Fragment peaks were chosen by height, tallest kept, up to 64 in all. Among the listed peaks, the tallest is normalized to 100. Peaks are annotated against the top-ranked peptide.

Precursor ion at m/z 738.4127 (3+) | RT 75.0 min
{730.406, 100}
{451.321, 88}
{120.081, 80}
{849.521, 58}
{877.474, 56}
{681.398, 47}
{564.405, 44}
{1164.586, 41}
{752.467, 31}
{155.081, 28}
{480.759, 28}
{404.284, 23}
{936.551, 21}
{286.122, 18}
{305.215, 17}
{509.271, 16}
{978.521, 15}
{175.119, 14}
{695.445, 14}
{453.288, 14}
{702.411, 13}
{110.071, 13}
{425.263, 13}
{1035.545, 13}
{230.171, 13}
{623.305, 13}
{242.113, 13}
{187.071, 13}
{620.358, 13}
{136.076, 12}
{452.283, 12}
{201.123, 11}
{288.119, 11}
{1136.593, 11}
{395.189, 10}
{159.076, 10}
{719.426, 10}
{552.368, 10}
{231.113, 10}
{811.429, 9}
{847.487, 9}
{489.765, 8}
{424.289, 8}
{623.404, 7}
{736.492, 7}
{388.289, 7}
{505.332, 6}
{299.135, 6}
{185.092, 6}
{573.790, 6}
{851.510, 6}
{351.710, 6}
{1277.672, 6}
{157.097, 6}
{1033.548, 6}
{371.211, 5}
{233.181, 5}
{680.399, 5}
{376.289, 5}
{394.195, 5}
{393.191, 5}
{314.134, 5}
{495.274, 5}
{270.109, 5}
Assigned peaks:
451.321 → y1
564.405 → y2
695.445 → y3
752.467 → y4
849.521 → y5
425.263 → y5^2+
936.551 → y6
404.284 → b1
505.332 → b2
730.406 → b5
877.474 → b6
978.521 → b7
1035.545 → b8
1164.586 → b9
1277.672 → b10
376.289 → a1
702.411 → a5
1136.593 → a9
155.081 → PG internal
157.097 → SP-CO internal
159.076 → TG internal
185.092 → SP internal
187.071 → GE internal
201.123 → IS internal
242.113 → SPG internal
270.109 → TGE-H2O internal
286.122 → PGM internal
288.119 → TGE internal
120.081 → imm. F
305.215 → intact tag
Peptide call: (+304.21)-VTN(-17.03)GAFTGEISPGMIK(+304.21)
Probability: 70%
Neutral mass: 2212.216 Da

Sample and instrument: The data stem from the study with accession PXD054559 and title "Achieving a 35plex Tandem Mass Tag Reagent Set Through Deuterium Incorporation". Derived from Homo sapiens. The sample: material: cells. Digested with trypsin. The technique used to fragment the peptides was HCD.